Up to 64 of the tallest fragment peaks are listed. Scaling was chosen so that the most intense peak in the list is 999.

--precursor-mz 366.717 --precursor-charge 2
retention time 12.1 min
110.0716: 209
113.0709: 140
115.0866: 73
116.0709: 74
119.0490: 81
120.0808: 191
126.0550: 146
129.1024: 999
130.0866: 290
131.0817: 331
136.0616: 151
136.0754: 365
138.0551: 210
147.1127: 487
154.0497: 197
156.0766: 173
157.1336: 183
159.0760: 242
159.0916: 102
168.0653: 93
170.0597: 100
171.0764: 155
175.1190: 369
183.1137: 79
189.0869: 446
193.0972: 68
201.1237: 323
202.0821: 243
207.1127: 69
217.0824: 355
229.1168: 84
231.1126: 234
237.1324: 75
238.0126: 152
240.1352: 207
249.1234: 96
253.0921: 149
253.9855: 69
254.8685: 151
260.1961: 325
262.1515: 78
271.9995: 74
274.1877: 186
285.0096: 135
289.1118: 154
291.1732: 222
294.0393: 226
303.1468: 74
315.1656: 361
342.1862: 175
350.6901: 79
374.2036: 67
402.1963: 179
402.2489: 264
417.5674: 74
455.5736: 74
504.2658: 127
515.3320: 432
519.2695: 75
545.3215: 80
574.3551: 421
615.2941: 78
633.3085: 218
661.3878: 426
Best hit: ASSNLIK (0.85)
Modifications: none
Formula: C31H57N9O11
Calculated monoisotopic mass: 731.4178 Da
Intensity explained: 28%
Bonds covered: 4 of 6
Measured neutral mass: 731.419 Da
Order taken from the database: S3-L5
Annotated peaks: {"y1-H2O+": 129.1024, "y1-NH3+": 130.0866, "a2+": 131.0817, "y1+": 147.1127, "b2+": 159.0760, "y2+": 260.1961, "y5+": 574.3551, "y6+": 661.3878}

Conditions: enzyme=trypsin. Precursors were fragmented using HCD; instrument: Q Exactive.